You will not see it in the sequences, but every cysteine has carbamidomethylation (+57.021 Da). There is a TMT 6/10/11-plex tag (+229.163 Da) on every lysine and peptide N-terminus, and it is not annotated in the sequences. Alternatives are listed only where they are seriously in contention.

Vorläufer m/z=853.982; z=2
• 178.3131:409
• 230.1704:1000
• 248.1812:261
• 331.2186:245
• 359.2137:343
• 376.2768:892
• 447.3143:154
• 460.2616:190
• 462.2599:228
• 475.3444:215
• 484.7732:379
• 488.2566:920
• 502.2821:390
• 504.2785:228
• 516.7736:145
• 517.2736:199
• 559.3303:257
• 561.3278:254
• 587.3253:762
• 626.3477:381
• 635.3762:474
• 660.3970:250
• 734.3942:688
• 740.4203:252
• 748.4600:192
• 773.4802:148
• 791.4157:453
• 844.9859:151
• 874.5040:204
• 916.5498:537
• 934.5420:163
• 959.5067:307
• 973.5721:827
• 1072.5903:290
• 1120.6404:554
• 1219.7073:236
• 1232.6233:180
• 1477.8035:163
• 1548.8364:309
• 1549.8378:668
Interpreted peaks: {"whole tag": 230.1704, "b2+": 488.2566, "y1+": 376.2768, "y7+": 973.5721, "b3+": 587.3253, "b4+": 734.3942, "y8+": 1120.6404, "y6+": 916.5498, "y3+": 635.3762, "b5+": 791.4157, "b1+": 359.2137, "b7+": 959.5067, "b8+": 1072.5903, "a3+": 559.3303, "a1+": 331.2186, "y9+": 1219.7073, "y2+": 475.3444, "y4+": 748.4600, "a2+": 460.2616, "b9+": 1232.6233, "precursor-H2O++": 844.9859}
Best match: EEVFGPALCVK
Est. probability: 99%
Chemical formula: C72[13C]8H129N15[15N]2O21S; Share of listed intensity explained: 65%; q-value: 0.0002; Species: Arabidopsis thaliana; Measured neutral mass: 1705.949 Da; Residues the ladder does not order: P6-A7

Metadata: Source organism: Arabidopsis thaliana. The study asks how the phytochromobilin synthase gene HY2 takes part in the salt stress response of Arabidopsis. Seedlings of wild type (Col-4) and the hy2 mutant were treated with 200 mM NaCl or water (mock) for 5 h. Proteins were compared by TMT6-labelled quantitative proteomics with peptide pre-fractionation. Sample conditions: strain: Col-4; material: seedlings; genotype: wild type; medium: half-strength Murashige and Skoog, 1% sucrose, agar; fraction: 5. Enzymatic digestion was performed using trypsin. The spectra come from Orbitrap Fusion Lumos, and fragmentation was by HCD.